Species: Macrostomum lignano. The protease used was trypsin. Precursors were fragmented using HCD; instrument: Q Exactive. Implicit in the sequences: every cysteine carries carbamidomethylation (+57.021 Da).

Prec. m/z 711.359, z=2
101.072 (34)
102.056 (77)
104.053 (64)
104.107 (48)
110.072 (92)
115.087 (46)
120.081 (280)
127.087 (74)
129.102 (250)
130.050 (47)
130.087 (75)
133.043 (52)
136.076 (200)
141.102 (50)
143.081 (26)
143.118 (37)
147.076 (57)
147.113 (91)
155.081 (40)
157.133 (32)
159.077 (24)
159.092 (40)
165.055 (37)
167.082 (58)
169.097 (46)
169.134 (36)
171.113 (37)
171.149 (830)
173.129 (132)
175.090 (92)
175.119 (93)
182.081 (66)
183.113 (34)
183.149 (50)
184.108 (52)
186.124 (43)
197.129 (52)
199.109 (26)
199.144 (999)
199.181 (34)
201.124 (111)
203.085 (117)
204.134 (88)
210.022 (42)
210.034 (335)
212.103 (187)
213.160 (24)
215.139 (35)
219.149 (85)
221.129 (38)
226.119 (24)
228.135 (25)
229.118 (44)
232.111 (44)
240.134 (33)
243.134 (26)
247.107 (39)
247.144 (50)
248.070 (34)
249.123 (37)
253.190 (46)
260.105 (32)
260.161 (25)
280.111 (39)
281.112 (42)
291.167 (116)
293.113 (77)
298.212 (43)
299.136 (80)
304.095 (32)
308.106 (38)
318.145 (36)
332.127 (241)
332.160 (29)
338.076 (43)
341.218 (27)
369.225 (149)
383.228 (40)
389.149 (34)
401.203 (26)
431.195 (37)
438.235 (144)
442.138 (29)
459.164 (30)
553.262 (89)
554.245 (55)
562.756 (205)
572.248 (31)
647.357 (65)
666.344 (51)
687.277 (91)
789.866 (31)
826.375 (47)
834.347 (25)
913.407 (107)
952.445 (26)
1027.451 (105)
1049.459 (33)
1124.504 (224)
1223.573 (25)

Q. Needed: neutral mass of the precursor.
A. The calculation (m/z − 1.00728) × 2 returns 1420.703 Da.

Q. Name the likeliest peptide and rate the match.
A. VVVPNSCLDFSGK
Probability: 99%

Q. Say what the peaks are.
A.
199.144	b2
171.149	a2
120.081	immonium F
129.102	y1-H2O
1124.504	y10
562.756	y10++
212.103	int(PN)
438.235	y4
291.167	y3
201.124	int(LD-CO)
913.407	y8
1027.451	y9
147.113	y1
687.277	int(PNSCLD)
553.262	y5
204.134	y2
299.136	int(PNS)
130.087	y1-NH3
554.245	y10-NH3++
133.043	immonium C(cam)
184.108	int(PN-CO)
197.129	int(VP)
666.344	y6
826.375	y7
229.118	int(LD)
186.124	y2-H2O
298.212	b3
169.134	int(VP-CO)
389.149	int(CLD)
248.070	int(SC)
572.248	int(PNSCL)
459.164	int(PNSC)
1223.573	y11

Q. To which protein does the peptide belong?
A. SH3 domain-containing protein (BOX15_Mlig012381g2, A0A267GC76), residues 104 to 116 (not unique: other genes encoding it, 3).